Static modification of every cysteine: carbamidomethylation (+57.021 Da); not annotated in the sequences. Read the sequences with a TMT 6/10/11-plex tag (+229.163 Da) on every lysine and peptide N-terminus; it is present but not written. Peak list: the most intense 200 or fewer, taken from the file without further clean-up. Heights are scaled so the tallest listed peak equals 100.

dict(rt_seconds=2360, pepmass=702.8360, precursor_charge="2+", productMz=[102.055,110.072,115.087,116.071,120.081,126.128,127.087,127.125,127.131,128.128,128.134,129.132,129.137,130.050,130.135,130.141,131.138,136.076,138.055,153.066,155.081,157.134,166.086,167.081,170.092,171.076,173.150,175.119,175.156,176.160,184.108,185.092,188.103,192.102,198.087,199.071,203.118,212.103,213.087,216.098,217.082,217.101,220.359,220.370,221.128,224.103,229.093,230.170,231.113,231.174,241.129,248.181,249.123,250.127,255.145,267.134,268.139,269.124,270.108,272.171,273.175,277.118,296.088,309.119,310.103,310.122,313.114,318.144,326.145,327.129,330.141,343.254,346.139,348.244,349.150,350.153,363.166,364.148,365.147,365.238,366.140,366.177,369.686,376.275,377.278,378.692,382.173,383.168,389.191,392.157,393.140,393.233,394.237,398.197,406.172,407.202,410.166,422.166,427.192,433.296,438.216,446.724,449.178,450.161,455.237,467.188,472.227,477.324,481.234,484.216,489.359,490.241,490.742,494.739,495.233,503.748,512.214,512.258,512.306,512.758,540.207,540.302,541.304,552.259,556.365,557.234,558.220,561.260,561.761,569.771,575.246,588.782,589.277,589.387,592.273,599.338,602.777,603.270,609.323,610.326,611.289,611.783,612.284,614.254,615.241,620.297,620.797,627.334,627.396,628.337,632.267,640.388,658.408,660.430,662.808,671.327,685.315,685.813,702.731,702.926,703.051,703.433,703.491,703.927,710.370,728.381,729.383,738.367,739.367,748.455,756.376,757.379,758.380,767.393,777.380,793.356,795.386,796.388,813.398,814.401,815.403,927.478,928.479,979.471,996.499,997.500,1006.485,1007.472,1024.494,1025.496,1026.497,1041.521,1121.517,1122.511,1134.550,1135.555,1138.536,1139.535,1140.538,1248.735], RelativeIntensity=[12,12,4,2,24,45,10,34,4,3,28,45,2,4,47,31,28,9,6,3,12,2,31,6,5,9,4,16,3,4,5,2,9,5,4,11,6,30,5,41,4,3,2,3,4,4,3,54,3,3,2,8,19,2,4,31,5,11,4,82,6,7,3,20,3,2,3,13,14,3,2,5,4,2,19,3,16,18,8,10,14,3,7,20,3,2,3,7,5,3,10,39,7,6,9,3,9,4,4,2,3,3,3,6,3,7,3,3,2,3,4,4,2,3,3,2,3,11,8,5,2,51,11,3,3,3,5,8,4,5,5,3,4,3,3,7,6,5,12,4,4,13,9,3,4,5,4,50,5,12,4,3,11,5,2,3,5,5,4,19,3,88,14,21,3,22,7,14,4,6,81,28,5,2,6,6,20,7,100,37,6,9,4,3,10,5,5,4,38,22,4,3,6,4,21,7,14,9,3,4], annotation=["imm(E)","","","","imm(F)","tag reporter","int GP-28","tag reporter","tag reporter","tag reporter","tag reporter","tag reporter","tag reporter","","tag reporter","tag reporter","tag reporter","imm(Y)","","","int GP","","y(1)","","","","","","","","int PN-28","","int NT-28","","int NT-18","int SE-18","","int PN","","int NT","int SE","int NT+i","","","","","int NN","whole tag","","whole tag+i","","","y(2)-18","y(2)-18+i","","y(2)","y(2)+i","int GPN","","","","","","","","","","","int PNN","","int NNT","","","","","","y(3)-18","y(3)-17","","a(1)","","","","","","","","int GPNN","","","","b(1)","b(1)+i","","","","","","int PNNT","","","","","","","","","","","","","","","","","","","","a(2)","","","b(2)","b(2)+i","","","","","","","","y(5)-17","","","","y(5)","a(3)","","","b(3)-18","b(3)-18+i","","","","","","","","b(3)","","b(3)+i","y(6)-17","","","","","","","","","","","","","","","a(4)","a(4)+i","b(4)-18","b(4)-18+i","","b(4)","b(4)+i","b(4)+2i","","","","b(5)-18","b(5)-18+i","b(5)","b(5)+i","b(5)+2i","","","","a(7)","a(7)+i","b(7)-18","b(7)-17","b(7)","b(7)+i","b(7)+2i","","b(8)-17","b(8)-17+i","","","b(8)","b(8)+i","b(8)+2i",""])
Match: YFSEGPNNTF
Est. probability: 99%
Alternatives: none close
Elemental formula: C62[13C]4H90N13[15N]O20 | Calculated monoisotopic mass: 1403.6560 Da | Mass error: +1.0 ppm | Observed mass: 1403.657 Da | Order taken from the database: P6-N7

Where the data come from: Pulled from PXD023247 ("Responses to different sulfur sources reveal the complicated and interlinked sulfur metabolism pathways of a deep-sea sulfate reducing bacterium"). Organism(s): Oceanidesulfovibrio marinus. Recorded for this sample: run type: fraction series; strain: CS1; material: cells. Proteins were subjected to digestion with trypsin. Instrument: Q Exactive Plus; fragmentation: HCD.